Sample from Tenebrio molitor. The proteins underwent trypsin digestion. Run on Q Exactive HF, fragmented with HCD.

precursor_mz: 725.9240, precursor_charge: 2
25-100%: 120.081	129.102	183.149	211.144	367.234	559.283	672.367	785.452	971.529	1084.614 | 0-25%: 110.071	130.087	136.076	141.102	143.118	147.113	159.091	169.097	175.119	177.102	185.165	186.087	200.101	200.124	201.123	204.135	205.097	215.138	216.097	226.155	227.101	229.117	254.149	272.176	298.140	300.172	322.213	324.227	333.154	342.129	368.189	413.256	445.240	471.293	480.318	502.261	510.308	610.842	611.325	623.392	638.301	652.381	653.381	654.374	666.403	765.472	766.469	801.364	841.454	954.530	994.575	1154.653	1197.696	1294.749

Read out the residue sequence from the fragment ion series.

From precursor m/z 725.9240 and charge 2+, the neutral mass comes to 1449.833 Da.

y ladder, read from the C-terminal end, beginning with water plus a proton (19.018):
y1 147.113: +128.095 = K
y2 204.135: +57.022 = G
y ion 445.240: +241.105 = a gap, left open
y ion 502.261: +57.021 = G
y ion 559.283: +57.022 = G
y ion 672.367: +113.084 = L/I
y ion 785.452: +113.085 = L/I
y ion 971.529: +186.077 = W
y ion 1084.614: +113.085 = L/I
y ion 1197.696: +113.082 = L/I
y ion 1294.749: +97.053 = P
Taking the last y ion from MH+ leaves 156.09 = V with the terminal +57.02

The b series is read from the N-terminus and starts from a proton (1.007):
b2 254.149: +253.142 = a gap that could be P + R
b3 367.234: +113.085 = L/I
b4 480.318: +113.084 = L/I
b5 666.403: +186.085 = W

Combined: [Carbamidomethyl]-VPLLWLLGG[241.105 Da]GK. These steps give only the mass of each gap. I and L are not distinguished.

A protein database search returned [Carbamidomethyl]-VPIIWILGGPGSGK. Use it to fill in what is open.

PGS accounts for the 241.105 gap (calc. 241.106).
The whole peptide comes to 1449.834 Da, against 1449.833 measured.

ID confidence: good, 85%
Peak identities: 147.113 y1 | 204.135 y2 | 445.240 y5 | 502.261 y6 | 559.283 y7 | 672.367 y8 | 785.452 y9 | 971.529 y10 | 1084.614 y11 | 1197.696 y12 | 1294.749 y13 | 254.149 b2 | 367.234 b3 | 480.318 b4 | 666.403 b5 | 130.087 y1-NH3 | 129.102 a1 | 226.155 a2 | 183.149 internal-PI-CO | 211.144 internal-PI | 272.176 internal-IW-CO | 300.172 internal-IW | 324.227 internal-PII | 413.256 internal-IIW | 510.308 internal-PIIW | 623.392 internal-PIIWI | 159.091 imm W